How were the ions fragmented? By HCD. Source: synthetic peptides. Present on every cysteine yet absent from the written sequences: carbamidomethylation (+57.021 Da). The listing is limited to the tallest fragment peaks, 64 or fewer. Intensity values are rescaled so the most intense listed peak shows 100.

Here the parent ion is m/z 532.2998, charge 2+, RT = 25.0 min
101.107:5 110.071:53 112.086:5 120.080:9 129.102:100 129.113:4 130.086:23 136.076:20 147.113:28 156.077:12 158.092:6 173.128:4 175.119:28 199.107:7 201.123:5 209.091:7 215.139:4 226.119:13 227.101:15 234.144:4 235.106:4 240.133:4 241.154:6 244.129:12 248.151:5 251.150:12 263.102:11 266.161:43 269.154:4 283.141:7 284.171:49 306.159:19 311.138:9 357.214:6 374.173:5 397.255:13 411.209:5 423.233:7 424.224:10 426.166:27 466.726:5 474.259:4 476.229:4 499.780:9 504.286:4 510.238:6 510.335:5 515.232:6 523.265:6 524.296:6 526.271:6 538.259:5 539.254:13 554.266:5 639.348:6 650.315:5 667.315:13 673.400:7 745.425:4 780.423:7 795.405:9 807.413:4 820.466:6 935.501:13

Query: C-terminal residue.
Lysine, i.e. K.

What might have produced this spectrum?
KDFYLIHK (prob. 99%)

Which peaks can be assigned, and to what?
y1 at 147.113 | y2 at 284.171 | y3 at 397.255 | y4 at 510.335 | y5 at 673.400 | y6 at 820.466 | y7 at 935.501 | b2 at 244.129 | b4 at 554.266 | b6 at 780.423 | y1-H2O at 129.102 | y1-NH3 at 130.086 | y2-H2O at 266.161 | b2-H2O at 226.119 | b2-NH3 at 227.101 | b3-NH3 at 374.173 | b5-NH3 at 650.315 | a1 at 101.107 | internal FYL at 424.224 | internal DFY at 426.166 | imm. H at 110.071 | imm. F at 120.080 | imm. Y at 136.076

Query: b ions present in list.
b2, b4 and b6.

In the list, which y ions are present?
y1, y2, y3, y4, y5, y6 and y7.